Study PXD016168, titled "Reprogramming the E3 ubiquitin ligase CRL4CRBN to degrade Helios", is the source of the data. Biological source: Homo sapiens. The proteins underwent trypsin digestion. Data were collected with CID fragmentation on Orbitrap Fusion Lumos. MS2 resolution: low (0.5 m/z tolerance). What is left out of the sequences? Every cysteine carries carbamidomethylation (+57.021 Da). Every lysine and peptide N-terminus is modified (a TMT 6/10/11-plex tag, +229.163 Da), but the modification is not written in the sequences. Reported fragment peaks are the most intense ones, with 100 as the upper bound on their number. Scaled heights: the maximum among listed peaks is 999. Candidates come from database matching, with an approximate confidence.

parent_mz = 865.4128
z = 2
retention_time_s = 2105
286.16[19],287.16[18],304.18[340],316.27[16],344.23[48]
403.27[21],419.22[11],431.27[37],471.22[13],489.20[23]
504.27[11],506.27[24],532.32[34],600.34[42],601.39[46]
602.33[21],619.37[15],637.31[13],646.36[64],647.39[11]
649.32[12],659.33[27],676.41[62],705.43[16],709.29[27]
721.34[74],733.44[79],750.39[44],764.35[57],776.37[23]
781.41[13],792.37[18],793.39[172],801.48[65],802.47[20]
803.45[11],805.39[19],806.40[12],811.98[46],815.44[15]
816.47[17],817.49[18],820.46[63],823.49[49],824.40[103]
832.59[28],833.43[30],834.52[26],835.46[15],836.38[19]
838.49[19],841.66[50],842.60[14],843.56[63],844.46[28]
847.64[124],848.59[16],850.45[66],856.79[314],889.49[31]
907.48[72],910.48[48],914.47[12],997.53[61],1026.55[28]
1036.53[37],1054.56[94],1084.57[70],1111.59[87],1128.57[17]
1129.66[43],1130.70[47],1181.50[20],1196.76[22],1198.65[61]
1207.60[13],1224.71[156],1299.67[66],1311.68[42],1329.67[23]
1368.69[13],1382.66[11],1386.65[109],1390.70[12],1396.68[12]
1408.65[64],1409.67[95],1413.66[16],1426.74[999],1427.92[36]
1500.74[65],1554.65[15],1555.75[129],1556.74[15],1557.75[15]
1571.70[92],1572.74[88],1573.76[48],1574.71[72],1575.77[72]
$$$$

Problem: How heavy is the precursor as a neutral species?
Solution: It is 1728.811 Da, since (m/z − 1.00728) × 2 gives that value.

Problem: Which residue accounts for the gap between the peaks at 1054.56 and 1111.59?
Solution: The spacing of 57.03 matches glycine (G), whose residue mass is 57.02.

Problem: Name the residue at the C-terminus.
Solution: Arginine, R.

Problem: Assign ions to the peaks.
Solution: 304.18 is y2, 344.23 is b1, 403.27 is a2, 419.22 is y3, 431.27 is b2, 489.20 is y4-NH3, 506.27 is y4, 532.32 is b3, 601.39 is y5-H2O, 619.37 is y5, 646.36 is b4, 647.39 is b4 M+1, 659.33 is y6-NH3, 676.41 is y6, 733.44 is b5, 820.46 is b6, 823.49 is y7, 856.79 is prec-H2O++, 889.49 is b7-H2O, 907.48 is b7, 910.48 is y8, 997.53 is y9, 1026.55 is a8, 1036.53 is b8-H2O, 1054.56 is b8, 1084.57 is y10, 1111.59 is b9, 1196.76 is a10, 1198.65 is y11, 1224.71 is b10, 1299.67 is y12, 1311.68 is b11, 1386.65 is y13, 1408.65 is b12-H2O, 1409.67 is b12-NH3, 1426.74 is b12, 1427.92 is b12 M+1, 1555.75 is b13, 1556.74 is b13 M+1

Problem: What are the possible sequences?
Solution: NSTNSSSFGLSDER, probability 0.99